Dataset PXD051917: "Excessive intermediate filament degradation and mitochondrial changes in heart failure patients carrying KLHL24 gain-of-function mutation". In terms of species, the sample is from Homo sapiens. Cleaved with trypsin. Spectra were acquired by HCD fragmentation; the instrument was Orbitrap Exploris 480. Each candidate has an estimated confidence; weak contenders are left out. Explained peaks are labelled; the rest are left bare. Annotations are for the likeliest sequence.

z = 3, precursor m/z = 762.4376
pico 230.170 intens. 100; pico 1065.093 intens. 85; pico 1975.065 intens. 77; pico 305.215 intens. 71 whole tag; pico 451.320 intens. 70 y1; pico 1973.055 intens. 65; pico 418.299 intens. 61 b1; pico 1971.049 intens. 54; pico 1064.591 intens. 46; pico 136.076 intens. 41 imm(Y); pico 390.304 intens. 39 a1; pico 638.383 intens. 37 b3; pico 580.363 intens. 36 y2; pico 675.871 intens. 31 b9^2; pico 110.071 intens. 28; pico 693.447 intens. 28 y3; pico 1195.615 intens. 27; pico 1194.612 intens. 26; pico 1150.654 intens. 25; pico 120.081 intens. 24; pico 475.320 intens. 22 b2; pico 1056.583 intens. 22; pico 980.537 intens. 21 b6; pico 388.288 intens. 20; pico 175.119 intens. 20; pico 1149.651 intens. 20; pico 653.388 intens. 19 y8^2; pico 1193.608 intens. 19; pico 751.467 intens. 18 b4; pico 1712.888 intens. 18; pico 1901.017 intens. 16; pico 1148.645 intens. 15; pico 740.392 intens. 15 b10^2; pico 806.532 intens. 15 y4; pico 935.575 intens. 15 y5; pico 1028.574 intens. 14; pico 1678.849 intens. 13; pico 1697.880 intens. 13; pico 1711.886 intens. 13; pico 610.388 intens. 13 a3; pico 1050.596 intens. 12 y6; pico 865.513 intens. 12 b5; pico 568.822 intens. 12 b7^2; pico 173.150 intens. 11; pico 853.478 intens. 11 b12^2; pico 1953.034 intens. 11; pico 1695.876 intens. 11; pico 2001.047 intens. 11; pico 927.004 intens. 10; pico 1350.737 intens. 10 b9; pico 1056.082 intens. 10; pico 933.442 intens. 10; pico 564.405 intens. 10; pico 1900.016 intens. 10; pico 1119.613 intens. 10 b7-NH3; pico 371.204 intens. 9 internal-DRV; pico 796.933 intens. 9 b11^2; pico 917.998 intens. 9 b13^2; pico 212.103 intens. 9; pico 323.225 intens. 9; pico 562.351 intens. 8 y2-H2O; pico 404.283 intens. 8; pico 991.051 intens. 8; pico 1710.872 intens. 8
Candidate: (+304.21)-IGYLNDRVDELLEK(+304.21), 99%
Modified residues: a TMTpro tag on the N-terminus and a TMTpro tag on K14; Chemical formula: C90[13C]14H171N21[15N]4O31; Calculated mass: 2284.2924 Da; Precursor error: -0.6 ppm; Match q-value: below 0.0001; Organism: Homo sapiens; Precursor neutral mass: 2284.291 Da; Residues whose order the peaks leave open: none